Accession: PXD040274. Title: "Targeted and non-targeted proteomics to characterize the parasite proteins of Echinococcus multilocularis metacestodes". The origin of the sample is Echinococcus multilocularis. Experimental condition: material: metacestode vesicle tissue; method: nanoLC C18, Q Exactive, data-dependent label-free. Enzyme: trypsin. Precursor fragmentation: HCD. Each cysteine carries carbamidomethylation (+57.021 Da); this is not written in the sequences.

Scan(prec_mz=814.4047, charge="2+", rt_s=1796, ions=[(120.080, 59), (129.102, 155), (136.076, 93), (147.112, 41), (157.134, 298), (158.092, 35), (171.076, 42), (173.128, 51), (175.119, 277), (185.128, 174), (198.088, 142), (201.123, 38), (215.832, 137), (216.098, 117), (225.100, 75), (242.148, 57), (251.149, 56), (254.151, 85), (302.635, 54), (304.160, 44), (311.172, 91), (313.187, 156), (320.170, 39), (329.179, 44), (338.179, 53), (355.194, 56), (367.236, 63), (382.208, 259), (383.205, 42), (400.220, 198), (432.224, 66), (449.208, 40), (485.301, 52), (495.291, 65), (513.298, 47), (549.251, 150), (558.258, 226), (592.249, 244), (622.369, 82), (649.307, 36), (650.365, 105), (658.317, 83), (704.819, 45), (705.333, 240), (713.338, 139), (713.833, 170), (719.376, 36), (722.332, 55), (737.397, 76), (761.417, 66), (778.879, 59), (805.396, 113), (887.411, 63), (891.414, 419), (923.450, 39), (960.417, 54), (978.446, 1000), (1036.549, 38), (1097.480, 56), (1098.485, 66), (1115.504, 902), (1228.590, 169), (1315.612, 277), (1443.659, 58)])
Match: ALQSLHSWICQER
Conf.: 99%
Other possibilities: none close
Modifications: only the fixed ones
Formula: C70H110N22O21S
Theoretical neutral mass: 1626.7937 Da
Precursor error: +0.7 ppm
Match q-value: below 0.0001
Matched peaks: y1 175.119; y2 304.160; y3 432.224; y4 592.249; y5 705.333; y6 891.414; y7 978.446; y8 1115.504; y8++ 558.258; y9 1228.590; y10 1315.612; y10++ 658.317; y11 1443.659; y11++ 722.332; y12++ 778.879; b2 185.128; b3 313.187; b4 400.220; b5 513.298; b6 650.365; b7 737.397; b9 1036.549; y1-NH3 158.092; y7-H2O 960.417; y8-H2O 1097.480; y8-NH3 1098.485; y8-H2O++ 549.251; y10-H2O++ 649.307; y11-H2O++ 713.338; y11-NH3++ 713.833; b4-H2O 382.208; b5-H2O 495.291; b7-H2O 719.376; a2 157.134; a6 622.369; p-H2O++ 805.396; int(SL-CO) 173.128; int(QS-H2O) 198.088; int(SL) 201.123; int(QS) 216.098; int(HS) 225.100; int(LQ) 242.148; int(LH) 251.149; int(LQS-H2O) 311.172; int(SLH-H2O) 320.170; int(LQS) 329.179; int(SLH) 338.179